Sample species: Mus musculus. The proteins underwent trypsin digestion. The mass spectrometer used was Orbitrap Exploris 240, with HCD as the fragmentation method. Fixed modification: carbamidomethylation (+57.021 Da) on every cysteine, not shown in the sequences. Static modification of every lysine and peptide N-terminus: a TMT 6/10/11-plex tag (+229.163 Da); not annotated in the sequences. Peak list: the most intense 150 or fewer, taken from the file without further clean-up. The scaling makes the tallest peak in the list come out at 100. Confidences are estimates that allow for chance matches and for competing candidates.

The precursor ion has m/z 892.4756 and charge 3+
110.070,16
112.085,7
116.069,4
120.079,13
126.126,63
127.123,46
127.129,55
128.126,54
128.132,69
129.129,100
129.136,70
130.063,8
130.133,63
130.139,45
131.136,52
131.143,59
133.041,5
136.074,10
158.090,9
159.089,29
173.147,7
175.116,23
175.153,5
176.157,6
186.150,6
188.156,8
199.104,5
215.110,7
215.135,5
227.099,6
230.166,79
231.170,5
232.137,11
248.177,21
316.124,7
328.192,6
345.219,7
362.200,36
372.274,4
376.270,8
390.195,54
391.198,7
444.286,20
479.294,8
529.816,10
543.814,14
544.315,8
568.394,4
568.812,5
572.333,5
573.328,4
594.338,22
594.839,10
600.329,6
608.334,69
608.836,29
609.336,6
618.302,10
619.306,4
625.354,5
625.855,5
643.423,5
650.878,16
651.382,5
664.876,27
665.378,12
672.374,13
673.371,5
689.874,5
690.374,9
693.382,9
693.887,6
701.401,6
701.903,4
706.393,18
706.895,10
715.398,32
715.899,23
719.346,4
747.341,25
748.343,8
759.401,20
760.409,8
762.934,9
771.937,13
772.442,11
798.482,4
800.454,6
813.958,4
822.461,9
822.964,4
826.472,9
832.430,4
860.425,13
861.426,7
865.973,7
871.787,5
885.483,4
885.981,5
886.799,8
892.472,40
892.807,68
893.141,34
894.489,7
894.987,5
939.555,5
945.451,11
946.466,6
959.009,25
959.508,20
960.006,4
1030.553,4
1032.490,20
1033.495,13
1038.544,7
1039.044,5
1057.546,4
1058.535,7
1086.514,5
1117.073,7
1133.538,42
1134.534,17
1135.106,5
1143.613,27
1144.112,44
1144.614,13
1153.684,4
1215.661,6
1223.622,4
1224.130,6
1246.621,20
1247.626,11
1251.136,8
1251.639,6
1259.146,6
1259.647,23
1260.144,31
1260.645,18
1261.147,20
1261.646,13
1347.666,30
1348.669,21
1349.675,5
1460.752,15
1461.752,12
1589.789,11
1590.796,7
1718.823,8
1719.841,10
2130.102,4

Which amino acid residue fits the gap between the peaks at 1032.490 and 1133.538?
gap=101.048; residue=threonine (T); residue mass=101.048

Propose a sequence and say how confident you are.
CPIKEEITITSGEWEVLGR
Assignment confidence: confident

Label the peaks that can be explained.
175.116 is y(1), 232.137 is y(2), 345.219 is y(3), 444.286 is y(4), 573.328 is y(5), 759.401 is y(6), 1032.490 is y(9), 1133.538 is y(10), 1246.621 is y(11), 1347.666 is y(12), 1460.752 is y(13), 1589.789 is y(14), 1718.823 is y(15), 1038.544 is y(16)^2, 1143.613 is y(18)^2, 390.195 is b(1), 600.329 is b(3), 479.294 is b(4)^2, 543.814 is b(5)^2, 1215.661 is b(6), 608.334 is b(6)^2, 664.876 is b(7)^2, 715.398 is b(8)^2, 771.937 is b(9)^2, 822.461 is b(10)^2, 865.973 is b(11)^2, 894.489 is b(12)^2, 959.009 is b(13)^2, 158.090 is y(1)-NH3, 215.110 is y(2)-NH3, 328.192 is y(3)-NH3, 1135.106 is y(18)-NH3^2, 706.393 is b(8)-H2O^2, 762.934 is b(9)-H2O^2, 885.483 is b(12)-H2O^2, 362.200 is a(1), 572.333 is a(3), 886.799 is parent-NH3^3, 892.472 is parent^3, 215.135 is int(IT), 316.124 is int(EW), 568.394 is int(PIK), 826.472 is int(PIKEE), 939.555 is int(PIKEEI), 112.085 is imm R-NH3, 133.041 is imm C(cam), 159.089 is imm W, 230.166 is cleaved tag, 126.126 is tag reporter, 127.123 is tag reporter, 127.129 is tag reporter, 128.126 is tag reporter, 128.132 is tag reporter, 129.129 is tag reporter, 129.136 is tag reporter, 130.133 is tag reporter, 130.139 is tag reporter, 131.136 is tag reporter, 131.143 is tag reporter, 231.170 is cleaved tag 13C, 391.198 is b(1) 13C, 544.315 is b(5)^2 13C, 608.836 is b(6)^2 13C, 609.336 is b(6)^2 13C2, 665.378 is b(7)^2 13C, 706.895 is b(8)-H2O^2 13C, 715.899 is b(8)^2 13C, 760.409 is y(6) 13C, 772.442 is b(9)^2 13C, 822.964 is b(10)^2 13C, 885.981 is b(12)-H2O^2 13C, 892.807 is parent^3 13C, 893.141 is parent^3 13C2, 894.987 is b(12)^2 13C, 959.508 is b(13)^2 13C, 960.006 is b(13)^2 13C2, 1033.495 is y(9) 13C, 1039.044 is y(16)^2 13C, 1134.534 is y(10) 13C, 1144.112 is y(18)^2 13C, 1144.614 is y(18)^2 13C2, 1247.626 is y(11) 13C, 1348.669 is y(12) 13C, 1349.675 is y(12) 13C2, 1461.752 is y(13) 13C, 1590.796 is y(14) 13C

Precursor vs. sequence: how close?
-13.3 ppm, based on a calculated m/z of 892.4875.

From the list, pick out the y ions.
y1, y2, y3, y4, y5, y6, y9, y10, y11, y12, y13, y14, y15, y16 and y18.